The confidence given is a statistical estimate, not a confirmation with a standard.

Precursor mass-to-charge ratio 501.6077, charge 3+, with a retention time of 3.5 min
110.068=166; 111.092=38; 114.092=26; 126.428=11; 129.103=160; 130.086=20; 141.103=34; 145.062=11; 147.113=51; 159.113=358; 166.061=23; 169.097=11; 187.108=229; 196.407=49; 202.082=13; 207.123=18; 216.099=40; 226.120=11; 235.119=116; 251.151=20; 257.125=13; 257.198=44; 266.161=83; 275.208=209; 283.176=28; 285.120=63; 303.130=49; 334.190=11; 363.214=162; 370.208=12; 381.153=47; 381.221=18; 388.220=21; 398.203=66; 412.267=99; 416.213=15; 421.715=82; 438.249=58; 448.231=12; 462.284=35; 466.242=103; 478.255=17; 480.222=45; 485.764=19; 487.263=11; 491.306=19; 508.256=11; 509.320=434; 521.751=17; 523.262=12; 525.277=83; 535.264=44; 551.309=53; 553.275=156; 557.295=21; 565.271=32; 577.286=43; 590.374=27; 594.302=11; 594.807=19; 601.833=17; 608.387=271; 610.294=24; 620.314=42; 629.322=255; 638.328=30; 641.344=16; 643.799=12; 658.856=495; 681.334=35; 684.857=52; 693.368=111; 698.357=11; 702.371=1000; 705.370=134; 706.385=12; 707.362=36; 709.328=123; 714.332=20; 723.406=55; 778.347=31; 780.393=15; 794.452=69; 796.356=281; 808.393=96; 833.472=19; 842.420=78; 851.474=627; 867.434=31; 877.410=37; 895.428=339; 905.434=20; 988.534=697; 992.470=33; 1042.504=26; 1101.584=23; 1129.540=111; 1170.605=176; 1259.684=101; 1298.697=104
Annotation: y1+ +K 147.113, y2+ +K 275.208, y3+ +H 412.267, y4+ +P 509.320, y5+ +V 608.387, y6+ +D 723.406, y7+ +A 794.452, y8+ +G 851.474, y9+ +H 988.534, y10++ +L 551.309, y11++ +T 601.833, y12+ +G 1259.684, y13++ +G 658.856, y14++ +S 702.371, b2+ +VS 187.108, b9+ 780.393, b10+ +D 895.428, y1-H2O+ 129.103, y1-NH3+ 130.086, y2-H2O+ 257.198, y4-H2O+ 491.306, y6-NH3+ 706.385, y8-H2O+ 833.472, y9-H2O++ 485.764, y13-H2O+ 1298.697, y14-H2O++ 693.368, b2-H2O+ 169.097, b3-H2O+ 226.120, b10-H2O+ 877.410, a2+ 159.113, a10+ 867.434, internal SG 145.062, internal SGG 202.082, internal PH-CO 207.123, internal GGT 216.099, internal PH 235.119, internal LH 251.151, internal HK 266.161, internal SGGT 303.130, internal PHK 363.214, internal HGAD 381.153, internal VPHK 462.284
Top candidate: VSGGTLHGADVPHKK 0.99
Modifications: none
Molecular formula: C65H107N21O20
Precursor error: +0.8 ppm
Matched intensity: 67%
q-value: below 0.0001

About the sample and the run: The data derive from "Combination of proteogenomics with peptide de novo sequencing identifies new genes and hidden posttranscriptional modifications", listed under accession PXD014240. Sample species: Sordaria macrospora. Sample conditions: strain: R19027 (wild type); genotype: wild type; genome: PRJNA391581; material: mycelium; time: 7 days; medium: BMM liquid medium; method: trypsin digestion, pH 8. Proteins were proteolysed with trypsin.